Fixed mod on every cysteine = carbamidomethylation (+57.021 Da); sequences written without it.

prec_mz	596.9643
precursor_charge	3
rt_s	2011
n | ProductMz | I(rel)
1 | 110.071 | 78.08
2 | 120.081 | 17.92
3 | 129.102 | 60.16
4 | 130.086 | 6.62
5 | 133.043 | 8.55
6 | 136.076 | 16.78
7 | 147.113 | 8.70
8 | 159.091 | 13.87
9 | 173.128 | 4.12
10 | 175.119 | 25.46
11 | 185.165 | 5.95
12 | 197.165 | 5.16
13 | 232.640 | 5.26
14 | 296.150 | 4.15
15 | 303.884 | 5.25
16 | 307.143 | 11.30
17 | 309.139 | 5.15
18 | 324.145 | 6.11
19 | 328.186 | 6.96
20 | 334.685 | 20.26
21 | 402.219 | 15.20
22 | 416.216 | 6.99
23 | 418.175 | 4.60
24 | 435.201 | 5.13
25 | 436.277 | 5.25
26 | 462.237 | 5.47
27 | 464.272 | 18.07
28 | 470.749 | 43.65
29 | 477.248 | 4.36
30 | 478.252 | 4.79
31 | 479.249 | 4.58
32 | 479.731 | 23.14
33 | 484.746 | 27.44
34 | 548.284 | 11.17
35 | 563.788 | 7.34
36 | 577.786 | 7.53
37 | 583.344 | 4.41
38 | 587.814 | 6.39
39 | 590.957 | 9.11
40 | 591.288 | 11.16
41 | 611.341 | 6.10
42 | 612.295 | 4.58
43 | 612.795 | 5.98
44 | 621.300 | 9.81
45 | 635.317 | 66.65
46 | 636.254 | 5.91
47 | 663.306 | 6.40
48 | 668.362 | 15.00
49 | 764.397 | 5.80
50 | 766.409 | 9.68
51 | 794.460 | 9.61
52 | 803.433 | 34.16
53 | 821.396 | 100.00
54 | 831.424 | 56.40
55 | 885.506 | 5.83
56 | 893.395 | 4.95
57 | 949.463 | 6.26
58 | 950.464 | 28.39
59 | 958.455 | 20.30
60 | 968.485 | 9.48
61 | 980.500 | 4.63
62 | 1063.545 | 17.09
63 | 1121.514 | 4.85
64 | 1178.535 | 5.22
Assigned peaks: 175.119 = y1, 435.201 = y3, 548.284 = y4, 635.317 = y5, 821.396 = y6, 958.455 = y7, 479.731 = y7^2+, 1121.514 = y8, 1178.535 = y9, 663.306 = y10^2+, 464.272 = b4, 232.640 = b4^2+, 611.341 = b5, 668.362 = b6, 334.685 = b6^2+, 831.424 = b7, 416.216 = b7^2+, 968.485 = b8, 484.746 = b8^2+, 577.786 = b9^2+, 621.300 = b10^2+, 418.175 = y3-NH3, 120.081 = b2-NH3^2+, 950.464 = b8-H2O, 612.295 = b10-H2O^2+, 436.277 = a4, 583.344 = a5, 803.433 = a7, 590.957 = p-H2O^3+, 591.288 = p-NH3^3+, 296.150 = int(HW-CO), 324.145 = int(HW), 110.071 = immonium H, 136.076 = immonium Y, 159.091 = immonium W, 612.795 = b10-H2O^2+ 13C
Top candidate: RVAHFGYHWSLMER
Estimated probability: 99%
Mods: none
Molecular formula: C82H117N25O19S
Calculated mass: 1787.8678 Da
Mass error: +1.8 ppm
Intensity explained: 71%
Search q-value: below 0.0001
Protein: NADH dehydrogenase [ubiquinone] 1 alpha subcomplex subunit 1 (NDUFA1, O15239)
Residues: 37-50
Species: Homo sapiens
Neutral mass: 1787.871 Da

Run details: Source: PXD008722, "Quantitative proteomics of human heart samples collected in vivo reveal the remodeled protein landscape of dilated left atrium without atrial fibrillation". The biological material was derived from Homo sapiens. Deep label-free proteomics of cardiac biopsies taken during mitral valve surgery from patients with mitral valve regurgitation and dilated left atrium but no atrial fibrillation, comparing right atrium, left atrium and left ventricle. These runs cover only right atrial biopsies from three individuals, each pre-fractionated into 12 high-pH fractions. Sample conditions: material: right atrium biopsy; clinical group: mitral valve regurgitation; fraction: 5. Protein cleavage by trypsin. Instrument used: Q Exactive. Fragmentation used: HCD.